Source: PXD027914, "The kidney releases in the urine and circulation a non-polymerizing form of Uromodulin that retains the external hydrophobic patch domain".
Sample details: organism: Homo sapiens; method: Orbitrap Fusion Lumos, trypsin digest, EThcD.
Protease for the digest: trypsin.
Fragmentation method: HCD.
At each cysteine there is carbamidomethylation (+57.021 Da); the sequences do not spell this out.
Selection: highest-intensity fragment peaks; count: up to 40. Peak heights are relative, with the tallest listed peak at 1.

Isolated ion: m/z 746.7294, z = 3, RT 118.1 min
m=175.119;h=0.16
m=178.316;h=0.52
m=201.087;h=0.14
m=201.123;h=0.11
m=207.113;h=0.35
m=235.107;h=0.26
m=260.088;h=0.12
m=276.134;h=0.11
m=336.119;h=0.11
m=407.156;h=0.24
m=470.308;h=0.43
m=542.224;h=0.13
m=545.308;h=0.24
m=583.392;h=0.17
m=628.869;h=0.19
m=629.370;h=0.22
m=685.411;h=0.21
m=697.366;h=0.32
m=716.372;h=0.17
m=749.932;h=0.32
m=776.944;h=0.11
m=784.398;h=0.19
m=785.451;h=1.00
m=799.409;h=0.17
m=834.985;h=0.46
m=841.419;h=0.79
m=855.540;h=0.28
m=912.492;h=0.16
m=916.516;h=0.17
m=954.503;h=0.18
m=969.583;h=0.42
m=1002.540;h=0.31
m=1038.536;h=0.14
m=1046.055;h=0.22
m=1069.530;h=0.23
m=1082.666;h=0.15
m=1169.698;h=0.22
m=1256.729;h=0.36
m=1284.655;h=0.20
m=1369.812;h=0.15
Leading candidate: FSGDYVAELSSLNGSKLPVVR
Certainty: 99%
Elemental formula: C100H160N26O32
Monoisotopic mass: 2237.1692 Da
Share of listed intensity explained: 66%
Observed mass: 2237.166 Da
What each peak is: {"y(1)": 175.119, "int. AE": 201.087, "int. LS": 201.123, "a(2)": 207.113, "b(2)": 235.107, "int. SGD": 260.088, "int. GDY": 336.119, "b(4)": 407.156, "y(4)": 470.308, "y(5)": 583.392, "y(12)++": 628.869, "y(12)++ M+1": 629.370, "y(13)++": 685.411, "y(14)++": 749.932, "y(15)-NH3++": 776.944, "y(15)++": 785.451, "y(16)++": 834.985, "y(8)": 855.540, "y(17)++": 916.516, "y(9)": 969.583, "y(19)++": 1002.540, "y(20)++": 1046.055, "y(10)": 1082.666, "y(11)": 1169.698, "y(12)": 1256.729, "y(13)": 1369.812}